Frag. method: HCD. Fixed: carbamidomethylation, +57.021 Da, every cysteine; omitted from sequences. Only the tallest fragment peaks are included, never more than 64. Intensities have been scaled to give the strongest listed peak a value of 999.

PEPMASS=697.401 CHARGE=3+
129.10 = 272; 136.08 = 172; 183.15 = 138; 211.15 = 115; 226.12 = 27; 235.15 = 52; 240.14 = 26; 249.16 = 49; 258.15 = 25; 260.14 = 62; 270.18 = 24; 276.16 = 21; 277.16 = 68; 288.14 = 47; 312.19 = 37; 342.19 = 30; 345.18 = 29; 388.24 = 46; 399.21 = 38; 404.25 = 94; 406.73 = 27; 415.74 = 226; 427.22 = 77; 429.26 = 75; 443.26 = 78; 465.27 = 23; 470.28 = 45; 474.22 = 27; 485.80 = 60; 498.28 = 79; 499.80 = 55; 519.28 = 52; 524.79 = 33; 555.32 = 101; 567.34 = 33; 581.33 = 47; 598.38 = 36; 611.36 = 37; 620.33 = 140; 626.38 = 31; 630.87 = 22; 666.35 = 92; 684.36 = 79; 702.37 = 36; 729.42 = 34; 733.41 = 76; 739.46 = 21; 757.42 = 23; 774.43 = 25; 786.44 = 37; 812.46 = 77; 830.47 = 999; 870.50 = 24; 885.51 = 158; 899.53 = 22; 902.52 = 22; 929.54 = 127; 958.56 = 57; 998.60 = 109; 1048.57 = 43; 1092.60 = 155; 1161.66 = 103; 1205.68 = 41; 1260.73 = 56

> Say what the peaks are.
{"y2": 276.16, "y3": 404.25, "y4": 519.28, "y5": 620.33, "y6": 733.41, "y7": 830.47, "y7^2": 415.74, "y8": 929.54, "y8^2": 465.27, "y9": 1092.60, "y10": 1205.68, "b2": 260.14, "b3": 388.24, "b5": 598.38, "b6": 729.42, "b7": 786.44, "b8": 885.51, "b8^2": 443.26, "b9": 998.60, "b9^2": 499.80, "b10": 1161.66, "b10^2": 581.33, "b11": 1260.73, "b11^2": 630.87, "y1-18": 129.10, "y2-18": 258.15, "y7-18": 812.46, "y7-18^2": 406.73, "int(PL-28)": 183.15, "int(PL)": 211.15, "int(IY-28)": 249.16, "int(GVI)": 270.18, "int(IY)": 277.16, "int(MGV)": 288.14, "int(PLT)": 312.19, "int(PLM)": 342.19, "int(TDK)": 345.18, "int(PLMG)": 399.21, "int(PLTD)": 427.22, "int(MKPL)": 470.28, "int(TDKE)": 474.22, "int(PLMGV)": 498.28, "int(PLTDK)": 555.32, "int(PLMGVI)": 611.36, "int(PLTDKE)": 684.36, "immonium Y": 136.08}

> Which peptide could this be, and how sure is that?
KMKPLMGVIYVPLTDKEK
Match confidence: very strong, 99%
Alternatives: none close

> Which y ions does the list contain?
y2, y3, y4, y5, y6, y7, y8, y9 and y10.

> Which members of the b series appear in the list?
b2, b3, b5, b6, b7, b8, b9, b10 and b11.

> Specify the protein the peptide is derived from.
Protein-L-isoaspartate(D-aspartate) O-methyltransferase (PCMT1, P22061), residues 204 to 221.

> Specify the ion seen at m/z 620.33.
m/z 620.33 is y5: the last 5 residues (TDKEK), charge 1+.